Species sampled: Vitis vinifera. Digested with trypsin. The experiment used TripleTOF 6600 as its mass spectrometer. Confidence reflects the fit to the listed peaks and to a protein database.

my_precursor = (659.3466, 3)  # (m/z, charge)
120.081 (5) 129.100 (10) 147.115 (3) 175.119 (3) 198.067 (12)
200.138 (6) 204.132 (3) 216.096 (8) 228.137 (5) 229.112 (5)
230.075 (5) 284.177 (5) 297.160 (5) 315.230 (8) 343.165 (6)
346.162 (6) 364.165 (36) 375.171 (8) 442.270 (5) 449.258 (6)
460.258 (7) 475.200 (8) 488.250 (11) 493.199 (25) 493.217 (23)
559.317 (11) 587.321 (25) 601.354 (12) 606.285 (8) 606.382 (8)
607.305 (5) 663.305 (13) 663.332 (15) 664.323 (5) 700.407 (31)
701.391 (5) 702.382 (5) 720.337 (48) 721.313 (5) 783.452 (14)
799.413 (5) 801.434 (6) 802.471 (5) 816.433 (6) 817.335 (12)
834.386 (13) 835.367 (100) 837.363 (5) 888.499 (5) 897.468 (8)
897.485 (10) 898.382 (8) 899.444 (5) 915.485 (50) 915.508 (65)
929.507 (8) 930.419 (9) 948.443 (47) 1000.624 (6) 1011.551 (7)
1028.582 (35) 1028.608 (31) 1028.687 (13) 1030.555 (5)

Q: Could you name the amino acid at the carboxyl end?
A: Residue: lysine (K).

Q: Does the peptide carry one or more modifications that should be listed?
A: Modified: yes (deamidation on N12 and carbamidomethylation on C17).

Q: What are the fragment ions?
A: 147.115 y1 +K, 204.132 y2 +G, 364.165 y3 +C[Carbamidomethyl], 493.199 y4 +E, 606.285 y5 +I, 663.305 y6 +G, 720.337 y7 +G, 835.367 y8 +N[Deamidated], 948.443 y9 +I, 587.321 b6, 700.407 b7 +I, 801.434 b8 +T, 915.485 b9 +N, 1028.582 b10 +I, 129.100 y1-H2O, 475.200 y4-H2O, 817.335 y8-H2O, 930.419 y9-H2O, 783.452 b8-H2O, 897.485 b9-H2O, 1011.551 b10-NH3, 559.317 a6, 200.138 int. NI-CO, 216.096 int. TN, 228.137 int. NI, 230.075 int. N[Deamidated]GG, 343.165 int. IN[Deamidated]GG, 375.171 int. PGYG, 442.270 int. LITN, 488.250 int. PGYGL

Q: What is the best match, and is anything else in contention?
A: VPGYGLITNIIN[Deamidated]GGIEC[Carbamidomethyl]GK, confident